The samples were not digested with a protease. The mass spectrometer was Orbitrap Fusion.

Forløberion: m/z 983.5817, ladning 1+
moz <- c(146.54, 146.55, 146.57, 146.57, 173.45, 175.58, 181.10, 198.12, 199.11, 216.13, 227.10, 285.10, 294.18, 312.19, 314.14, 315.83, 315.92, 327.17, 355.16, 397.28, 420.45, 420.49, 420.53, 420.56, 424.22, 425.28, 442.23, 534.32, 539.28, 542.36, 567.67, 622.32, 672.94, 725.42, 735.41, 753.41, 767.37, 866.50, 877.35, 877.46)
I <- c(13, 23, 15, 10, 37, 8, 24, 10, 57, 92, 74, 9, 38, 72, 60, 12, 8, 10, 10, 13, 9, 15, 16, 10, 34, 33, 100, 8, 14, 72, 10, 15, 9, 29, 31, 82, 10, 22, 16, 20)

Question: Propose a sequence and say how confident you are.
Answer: PESKPTILV
Confidence: near certain

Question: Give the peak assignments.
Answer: 542.36 [y(5)], 227.10 [b(2)], 314.14 [b(3)], 442.23 [b(4)], 539.28 [b(5)], 753.41 [b(7)], 866.50 [b(8)], 424.22 [b(4)-H2O], 622.32 [b(6)-H2O], 735.41 [b(7)-H2O], 199.11 [a(2)], 725.42 [a(7)], 198.12 [int SK-H2O], 216.13 [int SK], 294.18 [int PTI-H2O], 312.19 [int PTI], 425.28 [int PTIL]

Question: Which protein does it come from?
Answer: RRP15-like protein (RRP15, Q9Y3B9), residues 105 to 113.

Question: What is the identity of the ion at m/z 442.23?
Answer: The identity of the m/z 442.23 peak is b(4): the first 4 residues (PESK), charge 1+.

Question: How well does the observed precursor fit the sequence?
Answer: Theoretical m/z = 983.5772, thus error = +4.6 ppm.